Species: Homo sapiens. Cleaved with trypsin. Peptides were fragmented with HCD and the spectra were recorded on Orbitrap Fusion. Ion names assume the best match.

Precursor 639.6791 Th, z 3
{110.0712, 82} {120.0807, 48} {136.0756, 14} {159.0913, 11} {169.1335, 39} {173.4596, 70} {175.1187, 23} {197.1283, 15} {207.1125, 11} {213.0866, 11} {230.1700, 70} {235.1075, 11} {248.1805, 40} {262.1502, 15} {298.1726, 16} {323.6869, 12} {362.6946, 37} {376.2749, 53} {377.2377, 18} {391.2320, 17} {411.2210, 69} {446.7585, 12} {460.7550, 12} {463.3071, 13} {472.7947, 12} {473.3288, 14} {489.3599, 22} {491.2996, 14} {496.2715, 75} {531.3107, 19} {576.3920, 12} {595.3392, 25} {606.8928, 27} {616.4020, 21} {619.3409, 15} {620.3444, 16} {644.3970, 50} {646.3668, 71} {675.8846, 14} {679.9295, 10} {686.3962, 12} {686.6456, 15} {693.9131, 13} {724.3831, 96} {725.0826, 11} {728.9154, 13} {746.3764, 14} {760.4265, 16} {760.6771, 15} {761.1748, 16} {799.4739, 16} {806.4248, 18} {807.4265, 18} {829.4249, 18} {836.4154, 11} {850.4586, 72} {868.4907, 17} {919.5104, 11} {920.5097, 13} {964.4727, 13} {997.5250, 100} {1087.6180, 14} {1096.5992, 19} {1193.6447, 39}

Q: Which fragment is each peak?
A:
* 175.1187 = y1
* 646.3668 = y5
* 323.6869 = y5(2+)
* 850.4586 = y7
* 997.5250 = y8
* 1096.5992 = y9
* 1193.6447 = y10
* 496.2715 = b2
* 595.3392 = b3
* 298.1726 = b3(2+)
* 724.3831 = b4
* 362.6946 = b4(2+)
* 411.2210 = b5(2+)
* 920.5097 = b6
* 460.7550 = b6(2+)
* 169.1335 = internal PV-CO
* 197.1283 = internal PV
* 110.0712 = Imm-H
* 120.0807 = Imm-F
* 230.1700 = tag ion

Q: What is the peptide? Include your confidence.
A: {"[TMT6plex]-EHVEPVFGFPQFVR": 0.99}

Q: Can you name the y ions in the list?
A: y1, y5, y7, y8, y9 and y10.

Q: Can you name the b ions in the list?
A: b2, b3, b4, b5 and b6.

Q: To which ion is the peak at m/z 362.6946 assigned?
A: Ion: b4(2+). m/z: 362.6946. Corresponds to the first 4 residues (EHVE), charge 2+.

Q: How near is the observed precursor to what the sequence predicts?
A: The error is +0.4 ppm relative to the theoretical m/z of 639.6789.